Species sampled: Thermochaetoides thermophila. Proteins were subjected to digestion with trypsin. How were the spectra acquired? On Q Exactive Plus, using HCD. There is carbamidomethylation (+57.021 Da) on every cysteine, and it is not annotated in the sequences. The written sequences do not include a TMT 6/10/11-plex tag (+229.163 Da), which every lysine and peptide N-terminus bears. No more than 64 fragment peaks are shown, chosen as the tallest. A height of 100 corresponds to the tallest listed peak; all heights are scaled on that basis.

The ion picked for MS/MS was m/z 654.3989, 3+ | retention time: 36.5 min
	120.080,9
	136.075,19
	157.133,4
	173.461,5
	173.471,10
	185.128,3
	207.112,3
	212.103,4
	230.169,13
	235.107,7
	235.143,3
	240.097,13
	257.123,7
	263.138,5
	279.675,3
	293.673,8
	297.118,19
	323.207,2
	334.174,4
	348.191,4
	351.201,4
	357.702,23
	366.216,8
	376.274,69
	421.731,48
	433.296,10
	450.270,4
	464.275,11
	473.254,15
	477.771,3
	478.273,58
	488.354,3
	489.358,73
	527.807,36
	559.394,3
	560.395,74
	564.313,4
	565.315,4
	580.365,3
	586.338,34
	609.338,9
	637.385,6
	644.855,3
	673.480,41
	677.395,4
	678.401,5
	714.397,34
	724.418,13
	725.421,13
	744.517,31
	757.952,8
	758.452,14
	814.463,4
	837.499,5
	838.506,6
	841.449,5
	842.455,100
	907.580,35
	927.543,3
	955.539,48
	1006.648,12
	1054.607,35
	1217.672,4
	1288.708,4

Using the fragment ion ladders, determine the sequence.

Precursor m/z 654.3989 at 3+ works out to 1960.175 Da neutral mass.

Beginning at water plus a proton (19.018), read the y ions from the C-terminus:
y1 376.274: +357.256 = K(+229.16)
y2 489.358: +113.084 = L/I
y3 560.395: +71.037 = A
y4 673.480: +113.085 = L/I
y5 744.517: +71.037 = A
y6 907.580: +163.063 = Y
y7 1006.648: +99.068 = V
Intact peptide (MH+) less the final y ion: 954.53 = a stretch that the mass alone does not identify

b ions in order from the N-terminus, measured from a proton (1.007):
b2 473.254: +472.247 = a mass that would fit D + Q, or E + N, or G + W, after taking off the terminal +229.16
b3 586.338: +113.084 = L/I
b4 714.397: +128.059 = Q
b5 842.455: +128.058 = Q
b6 955.539: +113.084 = L/I
b7 1054.607: +99.068 = V
b8 1217.672: +163.065 = Y
b9 1288.708: +71.036 = A

Result: {472.247}LQQLVYALALK, incomplete where a mass is shown. L is written for L/I.

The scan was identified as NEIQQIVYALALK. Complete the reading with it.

472.247 = (tmt)-NE (calculated 472.248)
Peptide mass: 1960.176 Da (calculated).

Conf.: confident
Peak annotations:
136.08 Y immonium
157.13 int(AL-CO)
185.13 int(AL)
207.11 int(YA-CO)
230.17 tag ion
235.11 int(YA)
235.14 int(VY-CO)
257.12 int(QQ)
263.14 int(VY)
334.17 int(VYA)
348.19 int(YAL)
376.27 y1+
473.25 b2+
489.36 y2+
560.40 y3+
586.34 b3+
673.48 y4+
714.40 b4+
744.52 y5+
814.46 a5+
842.46 b5+
907.58 y6+
927.54 a6+
955.54 b6+
1006.65 y7+
1054.61 b7+
1217.67 b8+
1288.71 b9+